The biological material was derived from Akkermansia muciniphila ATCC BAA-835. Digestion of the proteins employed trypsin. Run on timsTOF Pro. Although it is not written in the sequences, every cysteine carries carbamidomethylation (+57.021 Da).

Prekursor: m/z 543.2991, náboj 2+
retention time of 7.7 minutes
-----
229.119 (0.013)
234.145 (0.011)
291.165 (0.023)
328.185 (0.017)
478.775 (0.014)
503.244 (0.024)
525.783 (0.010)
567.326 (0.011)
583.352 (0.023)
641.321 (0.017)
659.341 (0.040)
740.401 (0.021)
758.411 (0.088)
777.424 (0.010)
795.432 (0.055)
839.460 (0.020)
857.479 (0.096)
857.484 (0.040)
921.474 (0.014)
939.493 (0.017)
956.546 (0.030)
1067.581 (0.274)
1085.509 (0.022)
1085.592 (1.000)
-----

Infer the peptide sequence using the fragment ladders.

In neutral form, the 2+ precursor at m/z 543.2991 has a mass of 1084.584 Da.

Take water plus a proton (19.018) as the start and read the y series from the C-terminus:
y2 234.145: +215.127 = perhaps K + S (order unknown)
y3 291.165: +57.020 = G
y5 503.244: +212.079 = perhaps D + P (order unknown)
y6 659.341: +156.097 = R
y7 758.411: +99.070 = V
y8 857.484: +99.073 = V
y9 956.546: +99.062 = V
Mass difference, last y ion to MH+: 129.04 = E

The b ions, taken from the N-terminus, build up from a proton (1.007):
b2 229.119: +228.112 = perhaps D + L/I, or E + V, or M + P (order unknown)
b3 328.185: +99.066 = V
b5 583.352: +255.167 = perhaps R + V (order unknown)
b7 795.432: +212.080 = perhaps D + P (order unknown)
b9 939.493: +144.061 = perhaps G + S (order unknown)
Gap between the last b ion and the whole peptide (MH+, less water): 128.09 = K

Between the cleavages of b 939.493 and y 234.145, by the precursor mass: 87.04 = S

These singly charged ions give only part of the sequence: EVVVR[212.080 Da]GSK.

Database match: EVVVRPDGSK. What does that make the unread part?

- PD: calculated 212.080, observed 212.080
Peptide mass: 1084.588 Da (calculated).

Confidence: near certain, 99%
Peaks accounted for: 229.119 [b2] | 234.145 [y2] | 291.165 [y3] | 328.185 [b3] | 478.775 [y9++] | 503.244 [y5] | 583.352 [b5] | 659.341 [y6] | 740.401 [y7-H2O] | 758.411 [y7] | 777.424 [b7-H2O] | 795.432 [b7] | 839.460 [y8-H2O] | 857.484 [y8] | 921.474 [b9-H2O] | 939.493 [b9] | 956.546 [y9] | 1085.592 [prec]